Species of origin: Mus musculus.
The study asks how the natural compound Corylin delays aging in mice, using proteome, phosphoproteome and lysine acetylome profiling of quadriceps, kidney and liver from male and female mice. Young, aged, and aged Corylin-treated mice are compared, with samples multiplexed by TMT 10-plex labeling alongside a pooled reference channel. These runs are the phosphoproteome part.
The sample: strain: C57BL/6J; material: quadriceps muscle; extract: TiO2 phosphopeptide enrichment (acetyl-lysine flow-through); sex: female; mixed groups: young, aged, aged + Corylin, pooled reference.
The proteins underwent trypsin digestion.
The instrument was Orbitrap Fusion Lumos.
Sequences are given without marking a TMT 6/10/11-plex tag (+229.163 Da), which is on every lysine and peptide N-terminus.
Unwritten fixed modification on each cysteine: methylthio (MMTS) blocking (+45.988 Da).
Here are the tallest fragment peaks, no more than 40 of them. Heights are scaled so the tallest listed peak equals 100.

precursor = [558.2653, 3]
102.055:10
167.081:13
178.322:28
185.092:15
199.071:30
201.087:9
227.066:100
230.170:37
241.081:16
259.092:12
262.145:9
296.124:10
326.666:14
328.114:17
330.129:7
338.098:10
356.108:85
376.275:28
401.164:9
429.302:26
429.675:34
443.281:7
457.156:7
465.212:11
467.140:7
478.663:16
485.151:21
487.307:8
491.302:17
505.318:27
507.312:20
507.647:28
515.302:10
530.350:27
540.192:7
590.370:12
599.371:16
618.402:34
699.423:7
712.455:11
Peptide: S(ph)HSECGVLEK
ID confidence: moderate
Other contenders: SHS(ph)ECGVLEK [very weak]
From protein: Probable ATP-dependent RNA helicase DDX20 (Ddx20, Q9JJY4)
Taxon: Mus musculus
Annotation, taking the likeliest candidate: 102.06 [imm E], 230.17 [intact tag], 262.15 [b3-H3PO4^2+], 326.67 [b4-H3PO4^2+], 376.28 [y1], 401.16 [b5-H3PO4^2+], 429.68 [b6-H3PO4^2+], 478.66 [b6^2+], 487.31 [y2-H2O], 505.32 [y2], 618.40 [y3]